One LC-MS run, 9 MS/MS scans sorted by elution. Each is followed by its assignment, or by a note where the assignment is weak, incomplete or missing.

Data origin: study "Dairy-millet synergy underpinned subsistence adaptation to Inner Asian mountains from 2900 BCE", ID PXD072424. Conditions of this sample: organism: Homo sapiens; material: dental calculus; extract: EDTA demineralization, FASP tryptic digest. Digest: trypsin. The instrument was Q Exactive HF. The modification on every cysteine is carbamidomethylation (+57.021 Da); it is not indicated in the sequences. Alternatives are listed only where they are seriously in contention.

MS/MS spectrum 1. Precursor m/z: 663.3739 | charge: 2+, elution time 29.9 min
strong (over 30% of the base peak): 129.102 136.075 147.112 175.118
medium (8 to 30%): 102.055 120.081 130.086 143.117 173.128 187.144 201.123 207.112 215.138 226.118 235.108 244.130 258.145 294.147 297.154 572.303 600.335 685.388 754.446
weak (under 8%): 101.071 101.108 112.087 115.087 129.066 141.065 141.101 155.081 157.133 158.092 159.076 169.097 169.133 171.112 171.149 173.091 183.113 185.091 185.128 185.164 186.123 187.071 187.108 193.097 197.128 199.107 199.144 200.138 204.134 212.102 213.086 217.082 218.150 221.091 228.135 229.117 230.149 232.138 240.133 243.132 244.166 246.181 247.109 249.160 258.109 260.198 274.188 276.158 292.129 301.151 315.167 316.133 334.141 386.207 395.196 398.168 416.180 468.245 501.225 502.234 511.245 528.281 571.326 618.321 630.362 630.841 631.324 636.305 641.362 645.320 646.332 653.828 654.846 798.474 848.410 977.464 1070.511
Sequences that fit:
1. KGDNLILPAQQ[Deamidated]K [95%]
2. KGDNLILPAQ[Deamidated]QK [5%]
Too few site-determining ions to place the modification firmly.
Labelled peaks (top candidate):
mz,ion
147.112,y1
276.158,y2
572.303,y5
685.388,y6
798.474,y7
186.123,b2
301.151,b3
528.281,b5
641.362,b6
754.446,b7
129.102,y1-H2O
130.086,y1-NH3
258.145,y2-H2O
386.207,y3-H2O
169.097,b2-NH3
398.168,b4-NH3
511.245,b5-NH3
101.108,a1
101.071,Q immonium

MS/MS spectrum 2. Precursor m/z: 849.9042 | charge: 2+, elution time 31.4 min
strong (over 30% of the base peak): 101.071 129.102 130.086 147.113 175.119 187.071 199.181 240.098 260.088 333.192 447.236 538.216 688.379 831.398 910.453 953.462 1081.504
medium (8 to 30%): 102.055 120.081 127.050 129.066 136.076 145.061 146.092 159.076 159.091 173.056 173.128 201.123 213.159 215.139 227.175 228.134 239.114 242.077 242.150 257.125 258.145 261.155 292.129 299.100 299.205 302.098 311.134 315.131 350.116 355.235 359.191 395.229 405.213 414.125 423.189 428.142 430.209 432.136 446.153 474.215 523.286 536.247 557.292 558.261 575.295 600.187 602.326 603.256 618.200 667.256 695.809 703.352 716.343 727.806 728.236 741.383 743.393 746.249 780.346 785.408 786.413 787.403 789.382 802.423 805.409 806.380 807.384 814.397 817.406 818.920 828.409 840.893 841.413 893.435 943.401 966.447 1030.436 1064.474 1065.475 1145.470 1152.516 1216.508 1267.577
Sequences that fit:
1. LIQQAN[Deamidated]SYIEDM[Oxidation]EK [90%]
Labelled peaks:
mz,ion
147.113,y1
423.189,y3
538.216,y4
667.256,y5
780.346,y6
943.401,y7
1030.436,y8
1145.470,y9
1216.508,y10
227.175,b2
355.235,b3
129.102,y1-H2O
130.086,y1-NH3
258.145,y2-H2O
359.191,y3-CH4SO
474.215,y4-CH4SO
716.343,y6-CH4SO
727.806,y12-H2O(2+)
199.181,a2
840.893,precursor-H2O(2+)
315.131,int. QAN[Deamidated]
101.071,Q immonium
102.055,E immonium
136.076,Y immonium

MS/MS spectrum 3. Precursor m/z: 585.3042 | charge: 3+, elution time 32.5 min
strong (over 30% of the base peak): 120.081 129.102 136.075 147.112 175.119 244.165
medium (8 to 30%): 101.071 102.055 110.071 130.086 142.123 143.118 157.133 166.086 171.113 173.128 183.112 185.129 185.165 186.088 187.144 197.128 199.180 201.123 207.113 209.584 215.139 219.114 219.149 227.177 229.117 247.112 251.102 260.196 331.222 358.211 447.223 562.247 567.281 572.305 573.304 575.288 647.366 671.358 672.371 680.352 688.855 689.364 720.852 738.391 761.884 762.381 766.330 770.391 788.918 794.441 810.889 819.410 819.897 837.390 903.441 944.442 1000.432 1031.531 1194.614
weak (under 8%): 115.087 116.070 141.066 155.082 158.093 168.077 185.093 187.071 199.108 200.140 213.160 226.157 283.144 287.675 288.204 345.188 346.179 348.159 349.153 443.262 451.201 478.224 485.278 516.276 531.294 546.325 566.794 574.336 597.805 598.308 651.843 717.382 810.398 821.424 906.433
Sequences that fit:
1. LTVM[Oxidation]VYKGEQ[Deamidated]QEAIK [55%]
2. LTVM[Oxidation]VYKGEQQ[Deamidated]EAIK [40%]
Too few site-determining ions to place the modification firmly.
Labelled peaks (top candidate):
mz,ion
147.112,y1
260.196,y2
717.382,y6
903.441,y8
1031.531,y9
516.276,y9(2+)
1194.614,y10
597.805,y10(2+)
720.852,y12(2+)
770.391,y13(2+)
215.139,b2
129.102,y1-H2O
130.086,y1-NH3
688.855,y12-CH4SO(2+)
738.391,y13-CH4SO(2+)
761.884,y13-NH3(2+)
197.128,b2-H2O
575.288,b10-NH3(2+)
187.144,a2
346.179,int. VM[Oxidation]V
348.159,int. TVM[Oxidation]
101.071,Q immonium
102.055,E immonium
136.075,Y immonium
598.308,y10(2+) iso1
762.381,y13-NH3(2+) iso1

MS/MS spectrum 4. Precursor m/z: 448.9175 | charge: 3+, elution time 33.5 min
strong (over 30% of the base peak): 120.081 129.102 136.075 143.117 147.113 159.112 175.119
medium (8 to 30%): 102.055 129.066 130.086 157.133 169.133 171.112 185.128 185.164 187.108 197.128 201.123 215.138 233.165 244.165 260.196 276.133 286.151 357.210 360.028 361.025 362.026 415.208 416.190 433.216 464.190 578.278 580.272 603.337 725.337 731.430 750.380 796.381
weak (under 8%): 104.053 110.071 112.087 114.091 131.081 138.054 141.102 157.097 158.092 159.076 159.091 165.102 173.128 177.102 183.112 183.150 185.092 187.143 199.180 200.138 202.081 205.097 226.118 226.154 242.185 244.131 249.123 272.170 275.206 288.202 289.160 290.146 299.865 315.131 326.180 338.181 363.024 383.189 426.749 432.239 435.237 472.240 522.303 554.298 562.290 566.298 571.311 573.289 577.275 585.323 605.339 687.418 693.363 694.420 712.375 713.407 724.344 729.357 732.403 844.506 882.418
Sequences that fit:
1. SVENAIKVEN[Deamidated]IK [95%]
Labelled peaks:
mz,ion
147.113,y1
260.196,y2
603.337,y5
731.430,y6
844.506,y7
187.108,b2
129.102,y1-H2O
130.086,y1-NH3
242.185,y2-H2O
585.323,y5-H2O
357.210,y6-H2O(2+)
571.311,y10-NH3(2+)
159.112,a2
102.055,E immonium

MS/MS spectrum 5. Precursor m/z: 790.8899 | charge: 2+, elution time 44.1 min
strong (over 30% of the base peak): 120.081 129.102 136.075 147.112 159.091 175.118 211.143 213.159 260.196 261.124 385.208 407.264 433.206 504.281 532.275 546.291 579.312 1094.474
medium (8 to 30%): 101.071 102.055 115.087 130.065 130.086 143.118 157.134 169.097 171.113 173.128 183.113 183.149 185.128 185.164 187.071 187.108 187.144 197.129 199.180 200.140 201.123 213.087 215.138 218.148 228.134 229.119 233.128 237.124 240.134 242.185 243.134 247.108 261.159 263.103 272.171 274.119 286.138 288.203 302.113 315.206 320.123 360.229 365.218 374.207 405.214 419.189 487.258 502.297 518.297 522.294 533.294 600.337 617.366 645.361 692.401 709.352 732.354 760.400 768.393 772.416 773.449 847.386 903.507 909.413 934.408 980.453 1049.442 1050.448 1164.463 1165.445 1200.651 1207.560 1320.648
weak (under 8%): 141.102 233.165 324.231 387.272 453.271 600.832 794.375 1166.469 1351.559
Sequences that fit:
1. YPLIN[Deamidated]ANNAEDFAK [50%]
2. YPLINAN[Deamidated]NAEDFAK [35%]
Too few site-determining ions to place the modification firmly.
Labelled peaks (top candidate):
mz,ion
147.112,y1
218.148,y2
365.218,y3
794.375,y7
1094.474,y10
1207.560,y11
1320.648,y12
709.352,y13(2+)
261.124,b2
374.207,b3
129.102,y1-H2O
130.086,y1-NH3
200.140,y2-H2O
201.123,y2-NH3
233.128,a2
324.231,int. PLI
102.055,E immonium
120.081,F immonium
136.075,Y immonium

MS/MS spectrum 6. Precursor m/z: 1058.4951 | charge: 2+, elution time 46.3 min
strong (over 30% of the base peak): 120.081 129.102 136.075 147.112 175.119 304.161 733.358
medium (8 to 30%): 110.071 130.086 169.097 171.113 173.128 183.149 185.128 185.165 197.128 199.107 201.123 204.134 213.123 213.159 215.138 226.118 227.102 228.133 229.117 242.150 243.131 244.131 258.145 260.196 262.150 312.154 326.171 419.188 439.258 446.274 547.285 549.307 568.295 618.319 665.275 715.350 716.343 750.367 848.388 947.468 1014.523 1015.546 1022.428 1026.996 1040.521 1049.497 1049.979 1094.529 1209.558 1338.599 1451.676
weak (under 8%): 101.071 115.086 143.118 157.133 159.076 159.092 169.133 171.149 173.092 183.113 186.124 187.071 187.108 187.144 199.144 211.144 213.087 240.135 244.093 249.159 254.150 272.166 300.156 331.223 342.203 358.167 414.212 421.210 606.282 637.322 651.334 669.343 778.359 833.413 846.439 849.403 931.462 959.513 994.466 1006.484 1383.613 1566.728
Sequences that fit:
1. KYEEDIEDFVDWKNQ[Deamidated]R via the M+1 peak [50%]
2. KYEEDIEDFVDWKNQR via the M+2 peak [20%]
The extra dalton could be deamidation or an isotope peak.
Labelled peaks (top candidate):
mz,ion
175.119,y1
304.161,y2
421.210,b3
665.275,b5
778.359,b6
1022.428,b8
715.350,y5-NH3
750.367,a6
120.081,F immonium
136.075,Y immonium
159.092,W immonium

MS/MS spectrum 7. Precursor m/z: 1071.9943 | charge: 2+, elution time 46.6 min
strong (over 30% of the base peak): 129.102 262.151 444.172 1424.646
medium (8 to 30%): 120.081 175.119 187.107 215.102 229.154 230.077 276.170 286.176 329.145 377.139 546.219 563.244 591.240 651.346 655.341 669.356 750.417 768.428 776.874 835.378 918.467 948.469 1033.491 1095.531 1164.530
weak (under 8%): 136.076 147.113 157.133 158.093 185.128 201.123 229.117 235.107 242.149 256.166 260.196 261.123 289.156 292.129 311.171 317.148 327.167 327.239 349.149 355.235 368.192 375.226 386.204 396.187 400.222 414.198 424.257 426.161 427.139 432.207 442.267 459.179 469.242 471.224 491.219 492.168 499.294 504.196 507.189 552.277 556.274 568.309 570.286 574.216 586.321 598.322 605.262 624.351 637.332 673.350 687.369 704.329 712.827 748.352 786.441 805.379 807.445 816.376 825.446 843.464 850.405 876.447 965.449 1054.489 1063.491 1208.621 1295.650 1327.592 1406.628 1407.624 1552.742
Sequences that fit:
1. ALANN[Deamidated]TDM[Oxidation]SIFISSEEVER [45%]
2. ALAN[Deamidated]NTDM[Oxidation]SIFISSEEVER [35%]
Labelled peaks (top candidate):
mz,ion
175.119,y1
748.352,y6
835.378,y7
948.469,y8
1095.531,y9
1208.621,y10
1295.650,y11
185.128,b2
256.166,b3
158.093,y1-NH3
386.204,y3-NH3
157.133,a2
1063.491,precursor-NH3(2+)
414.198,int. LANN[Deamidated]
120.081,F immonium

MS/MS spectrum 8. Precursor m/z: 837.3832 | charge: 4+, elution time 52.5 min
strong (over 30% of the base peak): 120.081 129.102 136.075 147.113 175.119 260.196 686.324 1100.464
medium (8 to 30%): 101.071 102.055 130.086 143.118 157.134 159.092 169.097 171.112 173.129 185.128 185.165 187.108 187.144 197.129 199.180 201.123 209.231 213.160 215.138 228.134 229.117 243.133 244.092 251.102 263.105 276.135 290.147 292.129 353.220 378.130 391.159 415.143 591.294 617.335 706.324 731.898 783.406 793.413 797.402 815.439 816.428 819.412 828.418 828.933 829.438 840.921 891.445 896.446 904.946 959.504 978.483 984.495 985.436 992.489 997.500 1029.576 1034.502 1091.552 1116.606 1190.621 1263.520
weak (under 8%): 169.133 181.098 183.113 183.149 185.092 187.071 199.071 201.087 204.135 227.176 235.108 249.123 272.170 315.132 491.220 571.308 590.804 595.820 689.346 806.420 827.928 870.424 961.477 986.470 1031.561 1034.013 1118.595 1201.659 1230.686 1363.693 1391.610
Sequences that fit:
1. LRDWDPSDDYQFQDFDIVVTGKN[Deamidated]ESDIK [90%]
Labelled peaks:
mz,ion
147.113,y1
260.196,y2
591.294,y5
706.324,y6
891.445,y8
992.489,y9
1091.552,y10
1190.621,y11
595.820,y11(2+)
783.406,y14(2+)
840.921,y15(2+)
904.946,y16(2+)
978.483,y17(2+)
571.308,b4
686.324,b5
870.424,b7
985.436,b8
1100.464,b9
1263.520,b10
129.102,y1-H2O
130.086,y1-NH3
896.446,y16-NH3(2+)
1034.013,y18-NH3(2+)
173.129,int. VT-CO
183.113,int. VT-H2O
185.092,int. PS
185.165,int. IV-CO
201.123,int. VT
213.160,int. IV
229.117,int. DI
235.108,int. DF-CO
244.092,int. QD
263.105,int. DF
276.135,int. QF
292.129,int. YQ
378.130,int. DFD
391.159,int. FQD
415.143,int. DPSD
101.071,Q immonium
102.055,E immonium
120.081,F immonium
136.075,Y immonium
159.092,W immonium

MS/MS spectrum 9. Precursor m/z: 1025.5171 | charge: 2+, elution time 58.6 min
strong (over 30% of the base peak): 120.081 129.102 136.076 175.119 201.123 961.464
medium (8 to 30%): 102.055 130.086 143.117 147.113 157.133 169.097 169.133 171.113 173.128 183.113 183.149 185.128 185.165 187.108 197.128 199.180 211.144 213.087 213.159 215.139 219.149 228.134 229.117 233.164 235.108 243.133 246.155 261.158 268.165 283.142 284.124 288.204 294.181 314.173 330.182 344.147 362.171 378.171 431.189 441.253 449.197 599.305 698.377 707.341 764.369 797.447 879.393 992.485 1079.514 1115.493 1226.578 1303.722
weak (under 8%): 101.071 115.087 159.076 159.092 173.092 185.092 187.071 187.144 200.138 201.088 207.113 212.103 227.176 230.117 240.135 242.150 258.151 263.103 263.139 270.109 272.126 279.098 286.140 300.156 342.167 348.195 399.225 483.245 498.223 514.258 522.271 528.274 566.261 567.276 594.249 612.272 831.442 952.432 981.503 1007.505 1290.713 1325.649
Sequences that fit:
1. ISFVDYVFSLN[Deamidated]GGQNFNK [80%]
Labelled peaks:
mz,ion
147.113,y1
261.158,y2
522.271,y4
707.341,y6
764.369,y7
879.393,y8
992.485,y9
1079.514,y10
1226.578,y11
1325.649,y12
201.123,b2
348.195,b3
129.102,y1-H2O
130.086,y1-NH3
183.113,b2-H2O
330.182,b3-H2O
173.128,a2
286.140,int. LN[Deamidated]G
362.171,int. FVD
101.071,Q immonium
120.081,F immonium
136.076,Y immonium